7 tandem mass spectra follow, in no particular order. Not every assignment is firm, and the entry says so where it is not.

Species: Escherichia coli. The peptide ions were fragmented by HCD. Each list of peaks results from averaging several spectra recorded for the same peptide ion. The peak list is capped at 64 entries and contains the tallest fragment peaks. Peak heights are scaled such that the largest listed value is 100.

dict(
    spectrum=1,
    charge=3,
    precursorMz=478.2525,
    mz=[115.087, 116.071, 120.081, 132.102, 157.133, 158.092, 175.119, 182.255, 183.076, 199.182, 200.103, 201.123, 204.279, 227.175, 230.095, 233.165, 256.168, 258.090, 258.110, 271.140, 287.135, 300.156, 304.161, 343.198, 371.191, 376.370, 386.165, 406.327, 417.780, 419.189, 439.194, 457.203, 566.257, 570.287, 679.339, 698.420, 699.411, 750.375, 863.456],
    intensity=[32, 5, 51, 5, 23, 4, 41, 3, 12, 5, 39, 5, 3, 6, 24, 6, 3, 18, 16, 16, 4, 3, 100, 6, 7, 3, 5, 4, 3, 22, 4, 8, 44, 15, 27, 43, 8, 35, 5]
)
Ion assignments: 175.119 (y1 +R) | 304.161 (y2 +E) | 419.189 (y3 +D) | 566.257 (y4 +F) | 679.339 (y5 +L) | 750.375 (y6 +A) | 863.456 (y7 +L) | 200.103 (b2 +AQ) | 271.140 (b3 +A) | 457.203 (b5 +AD) | 570.287 (b6 +I) | 158.092 (y1-NH3) | 287.135 (y2-NH3) | 183.076 (b2-NH3) | 439.194 (b5-H2O) | 199.182 (internal IL-CO) | 227.175 (internal IL) | 258.110 (internal AAD) | 300.156 (internal ADI) | 371.191 (internal AADI) | 386.165 (internal QAAD) | 120.081 (immonium F)
Top candidate: AQAADILALFDER (0.99)
Elemental formula: C63H101N17O21
Theoretical neutral mass: 1431.7358 Da
Source protein: Flagellar motor switch protein FliG (fliG, P0ABZ1)

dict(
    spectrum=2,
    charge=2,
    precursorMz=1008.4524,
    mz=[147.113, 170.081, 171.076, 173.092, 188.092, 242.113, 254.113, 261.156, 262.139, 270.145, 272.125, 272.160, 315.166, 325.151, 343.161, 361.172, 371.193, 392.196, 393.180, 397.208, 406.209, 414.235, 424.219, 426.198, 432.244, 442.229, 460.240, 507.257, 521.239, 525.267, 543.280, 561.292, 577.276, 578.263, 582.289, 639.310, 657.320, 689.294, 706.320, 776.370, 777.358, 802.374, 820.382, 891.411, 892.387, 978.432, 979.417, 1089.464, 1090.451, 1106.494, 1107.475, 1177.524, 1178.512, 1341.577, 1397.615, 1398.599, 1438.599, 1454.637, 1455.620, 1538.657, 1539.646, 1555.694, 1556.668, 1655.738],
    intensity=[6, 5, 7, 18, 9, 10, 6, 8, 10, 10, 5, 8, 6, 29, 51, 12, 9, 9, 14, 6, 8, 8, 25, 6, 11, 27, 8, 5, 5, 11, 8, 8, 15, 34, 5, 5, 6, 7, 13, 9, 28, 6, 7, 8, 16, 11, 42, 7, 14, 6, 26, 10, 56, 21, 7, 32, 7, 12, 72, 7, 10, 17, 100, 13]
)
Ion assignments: 147.113 (y1 +K) | 262.139 (y2 +N[+0.9840]) | 393.180 (y3 +M) | 521.239 (y4 +Q) | 578.263 (y5 +G) | 706.320 (y6 +Q) | 777.358 (y7 +A) | 892.387 (y8 +D) | 979.417 (y9 +S) | 1107.475 (y10 +Q) | 1178.512 (y11 +A) | 1341.577 (y12 +Y) | 1398.599 (y13 +G) | 1455.620 (y14 +G) | 1556.668 (y15 +T) | 1655.738 (y16 +V) | 173.092 (b2 +AT) | 361.172 (b4 +ST) | 460.240 (b5 +V) | 561.292 (b6 +T) | 689.294 (y6-NH3) | 1089.464 (y10-H2O) | 1090.451 (y10-NH3) | 1538.657 (y15-H2O) | 1539.646 (y15-NH3) | 242.113 (b3-H2O) | 343.161 (b4-H2O) | 442.229 (b5-H2O) | 543.280 (b6-H2O) | 657.320 (b8-H2O) | 820.382 (b9-H2O) | 432.244 (a5) | 315.166 (internal VTGG)
Top candidate: ATSTVTGGYAQSDAQGQMN[+0.9840]K (0.99)
Elemental formula: C81H130N24O34S
Theoretical neutral mass: 2014.8902 Da
Source protein: Outer membrane protein X (ompX, P0A917)

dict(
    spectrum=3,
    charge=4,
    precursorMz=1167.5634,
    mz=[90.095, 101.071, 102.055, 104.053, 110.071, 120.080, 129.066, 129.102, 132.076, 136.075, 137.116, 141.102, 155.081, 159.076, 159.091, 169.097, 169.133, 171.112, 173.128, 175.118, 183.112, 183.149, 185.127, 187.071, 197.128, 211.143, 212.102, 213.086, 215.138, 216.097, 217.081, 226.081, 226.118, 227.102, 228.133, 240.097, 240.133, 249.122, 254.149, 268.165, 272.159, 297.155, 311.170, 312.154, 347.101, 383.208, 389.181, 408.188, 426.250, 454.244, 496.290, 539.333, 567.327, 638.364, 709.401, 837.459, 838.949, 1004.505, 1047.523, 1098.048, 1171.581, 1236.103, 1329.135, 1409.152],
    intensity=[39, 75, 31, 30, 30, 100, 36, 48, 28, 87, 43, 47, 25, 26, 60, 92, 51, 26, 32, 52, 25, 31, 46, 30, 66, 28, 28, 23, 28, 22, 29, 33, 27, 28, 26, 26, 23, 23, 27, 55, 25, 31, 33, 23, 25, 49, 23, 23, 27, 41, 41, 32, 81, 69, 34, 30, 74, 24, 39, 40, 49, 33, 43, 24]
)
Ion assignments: 175.118 (y1 +R) | 838.949 (y13++) | 1047.523 (y17++) | 1098.048 (y18++ +T) | 1171.581 (y19++ +F) | 1236.103 (y20++ +E) | 1329.135 (y22++ +GE) | 1409.152 (y23++ +C[+57.0215]) | 169.097 (b2 +AP) | 268.165 (b3 +V) | 454.244 (b4 +W) | 567.327 (b5 +L) | 638.364 (b6 +A) | 709.401 (b7 +A) | 837.459 (b8 +Q) | 141.102 (a2) | 426.250 (a4) | 539.333 (a5) | 159.076 (internal GE-CO) | 169.133 (internal PV-CO) | 185.127 (internal LA) | 187.071 (internal GE) | 197.128 (internal PV) | 216.097 (internal SQ) | 217.081 (internal SE) | 228.133 (internal LN) | 249.122 (internal FT) | 347.101 (internal C[+57.0215]GE) | 383.208 (internal PVW) | 496.290 (internal PVWL) | 101.071 (immonium Q) | 102.055 (immonium E) | 120.080 (immonium F) | 136.075 (immonium Y) | 159.091 (immonium W)
Top candidate: APVWLAAQNSLNQLSEQC[+57.0215]GEEFTSSQDVTEYLQQLLERER (0.90)
Elemental formula: C200H312N56O71S
Theoretical neutral mass: 4666.2246 Da
Source protein: Chromosome partition protein MukB (mukB, P22523)

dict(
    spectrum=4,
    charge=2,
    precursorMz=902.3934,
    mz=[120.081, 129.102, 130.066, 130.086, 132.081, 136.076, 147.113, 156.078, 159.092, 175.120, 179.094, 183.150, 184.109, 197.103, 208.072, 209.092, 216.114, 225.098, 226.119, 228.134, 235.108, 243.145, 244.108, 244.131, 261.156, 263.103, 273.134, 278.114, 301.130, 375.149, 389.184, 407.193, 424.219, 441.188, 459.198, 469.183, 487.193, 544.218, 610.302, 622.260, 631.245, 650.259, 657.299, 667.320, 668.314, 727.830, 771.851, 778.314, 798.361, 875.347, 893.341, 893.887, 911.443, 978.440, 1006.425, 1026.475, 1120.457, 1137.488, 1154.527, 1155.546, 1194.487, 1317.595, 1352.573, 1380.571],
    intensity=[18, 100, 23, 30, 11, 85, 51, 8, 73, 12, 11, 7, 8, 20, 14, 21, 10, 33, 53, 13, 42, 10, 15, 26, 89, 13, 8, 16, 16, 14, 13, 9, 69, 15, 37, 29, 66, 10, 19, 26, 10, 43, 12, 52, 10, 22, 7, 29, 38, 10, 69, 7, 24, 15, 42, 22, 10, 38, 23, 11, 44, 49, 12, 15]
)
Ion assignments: 147.113 (y1 +K) | 261.156 (y2 +N) | 424.219 (y3 +Y) | 610.302 (y4 +W) | 667.320 (y5 +G) | 798.361 (y6 +M) | 911.443 (y7 +I) | 1026.475 (y8 +D) | 1154.527 (y9 +Q) | 1317.595 (y10 +Y) | 727.830 (y11++ +H) | 263.103 (b2 +DF) | 487.193 (b4 +SH) | 650.259 (b5 +Y) | 778.314 (b6 +Q) | 893.341 (b7 +D) | 1006.425 (b8 +I) | 1194.487 (b10 +MG) | 1380.571 (b11 +W) | 129.102 (y1-H2O) | 130.086 (y1-NH3) | 243.145 (y2-H2O) | 244.131 (y2-NH3) | 407.193 (y3-NH3) | 469.183 (b4-H2O) | 235.108 (a2) | 459.198 (a4) | 622.260 (a5) | 978.440 (a8) | 1352.573 (a11) | 893.887 (p-NH3++) | 197.103 (internal SH-CO) | 216.114 (internal GW-CO) | 225.098 (internal SH) | 244.108 (internal GW) | 273.134 (internal HY-CO) | 278.114 (internal YN) | 301.130 (internal HY) | 375.149 (internal MGW) | 544.218 (internal HYQD) | 120.081 (immonium F) | 136.076 (immonium Y) | 159.092 (immonium W) | 668.314 (y5 isotope) | 1155.546 (y9 isotope)
Top candidate: DFSHYQDIMGWYNK (0.99)
Elemental formula: C83H110N20O24S
Theoretical neutral mass: 1802.7723 Da
Source protein: Glucans biosynthesis protein D (mdoD, P40120)

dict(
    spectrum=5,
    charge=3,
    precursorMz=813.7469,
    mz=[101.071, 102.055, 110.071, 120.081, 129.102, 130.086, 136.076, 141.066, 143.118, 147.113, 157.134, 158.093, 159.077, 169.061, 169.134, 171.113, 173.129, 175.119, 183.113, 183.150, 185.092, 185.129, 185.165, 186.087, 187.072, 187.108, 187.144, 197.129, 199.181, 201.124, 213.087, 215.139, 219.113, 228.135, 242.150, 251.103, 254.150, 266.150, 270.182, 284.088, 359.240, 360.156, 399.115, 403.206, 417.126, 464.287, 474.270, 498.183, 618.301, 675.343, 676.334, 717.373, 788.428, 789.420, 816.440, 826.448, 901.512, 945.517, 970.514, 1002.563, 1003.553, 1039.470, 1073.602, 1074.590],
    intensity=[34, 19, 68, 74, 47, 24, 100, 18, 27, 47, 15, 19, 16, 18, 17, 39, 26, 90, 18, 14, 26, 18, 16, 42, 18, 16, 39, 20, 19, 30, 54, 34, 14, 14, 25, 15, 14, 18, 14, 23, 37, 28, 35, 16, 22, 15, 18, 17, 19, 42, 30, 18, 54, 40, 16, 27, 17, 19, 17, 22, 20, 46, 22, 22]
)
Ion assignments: 175.119 (y1 +R) | 359.240 (y3 +AL) | 474.270 (y4 +D) | 675.343 (y6 +SN) | 788.428 (y7 +L) | 901.512 (y8 +I) | 1002.563 (y9 +T) | 1073.602 (y10 +A) | 186.087 (b2 +AN) | 169.061 (b2-NH3) | 158.093 (a2) | 266.150 (internal PPA) | 270.182 (internal VVA) | 403.206 (internal PPAH) | 110.071 (immonium H) | 136.076 (immonium Y) | 789.420 (y7 isotope) | 1003.553 (y9 isotope) | 1074.590 (y10 isotope)
Top candidate: ANYSN[+0.9840]PPAHGASVVATILSNDALR (0.75) or AN[+0.9840]YSNPPAHGASVVATILSNDALR (0.10)
Source protein: Aspartate aminotransferase (aspC, P00509)

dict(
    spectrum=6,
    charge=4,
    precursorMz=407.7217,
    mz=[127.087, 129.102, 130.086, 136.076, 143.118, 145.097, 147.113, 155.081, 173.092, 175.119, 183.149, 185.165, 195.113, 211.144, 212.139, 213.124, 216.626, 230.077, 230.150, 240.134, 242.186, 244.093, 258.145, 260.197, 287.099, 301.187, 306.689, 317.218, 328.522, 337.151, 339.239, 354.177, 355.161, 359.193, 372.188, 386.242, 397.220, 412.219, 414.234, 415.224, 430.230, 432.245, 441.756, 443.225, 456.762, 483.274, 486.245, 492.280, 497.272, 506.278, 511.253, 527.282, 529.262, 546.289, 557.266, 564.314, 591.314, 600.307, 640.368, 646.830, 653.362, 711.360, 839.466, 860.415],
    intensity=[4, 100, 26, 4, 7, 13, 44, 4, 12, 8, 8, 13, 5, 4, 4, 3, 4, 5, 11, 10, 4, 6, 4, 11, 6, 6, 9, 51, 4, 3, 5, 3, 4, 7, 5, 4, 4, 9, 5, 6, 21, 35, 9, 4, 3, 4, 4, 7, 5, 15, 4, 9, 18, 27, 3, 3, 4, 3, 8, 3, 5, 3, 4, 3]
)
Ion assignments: 147.113 (y1 +K) | 260.197 (y2 +L) | 317.218 (y3 +G) | 432.245 (y4 +N[+0.9840]) | 216.626 (y4++) | 546.289 (y5 +N) | 860.415 (y8 +NEA) | 173.092 (b2 +AT) | 301.187 (b3 +K) | 430.230 (b4 +E) | 527.282 (b5 +P) | 640.368 (b6 +I) | 441.756 (b8++ +KN) | 506.278 (b9++ +E) | 129.102 (y1-H2O) | 130.086 (y1-NH3) | 242.186 (y2-H2O) | 414.234 (y4-H2O) | 529.262 (y5-NH3) | 486.245 (y9-NH3++) | 591.314 (y11-NH3++) | 155.081 (b2-H2O) | 412.219 (b4-H2O) | 497.272 (b9-H2O++) | 145.097 (a2) | 183.149 (internal PI-CO) | 211.144 (internal PI) | 212.139 (internal TK-H2O) | 230.077 (internal NN[+0.9840]) | 230.150 (internal TK) | 240.134 (internal KE-H2O) | 244.093 (internal NE) | 258.145 (internal KE) | 287.099 (internal NN[+0.9840]G) | 339.239 (internal PIK) | 354.177 (internal KNE-H2O) | 359.193 (internal TKE) | 372.188 (internal KNE) | 443.225 (internal KNEA) | 653.362 (internal PIKNEA)
Top candidate: ATKEPIKNEANN[+0.9840]GLK (0.99)
Elemental formula: C69H118N20O25
Theoretical neutral mass: 1626.8577 Da
Source protein: Peptidyl-prolyl cis-trans isomerase B (ppiB, P23869)

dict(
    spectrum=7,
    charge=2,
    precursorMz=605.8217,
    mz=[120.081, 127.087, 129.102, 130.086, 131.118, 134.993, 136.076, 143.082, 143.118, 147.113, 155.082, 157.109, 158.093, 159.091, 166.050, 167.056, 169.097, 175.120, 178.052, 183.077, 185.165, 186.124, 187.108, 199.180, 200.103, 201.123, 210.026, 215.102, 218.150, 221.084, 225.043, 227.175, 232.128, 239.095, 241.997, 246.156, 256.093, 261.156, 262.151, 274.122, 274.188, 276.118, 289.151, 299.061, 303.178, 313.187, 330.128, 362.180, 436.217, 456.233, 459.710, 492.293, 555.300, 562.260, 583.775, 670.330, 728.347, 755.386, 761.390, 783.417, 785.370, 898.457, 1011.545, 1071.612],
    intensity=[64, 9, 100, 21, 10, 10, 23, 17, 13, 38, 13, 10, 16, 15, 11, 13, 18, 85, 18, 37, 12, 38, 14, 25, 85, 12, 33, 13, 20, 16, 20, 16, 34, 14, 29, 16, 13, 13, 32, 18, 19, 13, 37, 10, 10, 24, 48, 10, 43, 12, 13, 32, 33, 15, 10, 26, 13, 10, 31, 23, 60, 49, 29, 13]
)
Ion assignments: 175.120 (y1 +R) | 274.188 (y2 +V) | 728.347 (y6) | 785.370 (y7 +G) | 898.457 (y8 +I) | 1011.545 (y9 +I) | 200.103 (b2 +AQ) | 313.187 (b3 +I) | 157.109 (y1-H2O) | 158.093 (y1-NH3) | 183.077 (b2-NH3)
Top candidate: AQIIGGMEHVR (0.99)
Elemental formula: C51H87N17O15S
Theoretical neutral mass: 1209.6288 Da
Source protein: Nuclease SbcCD subunit D (sbcD, P0AG76)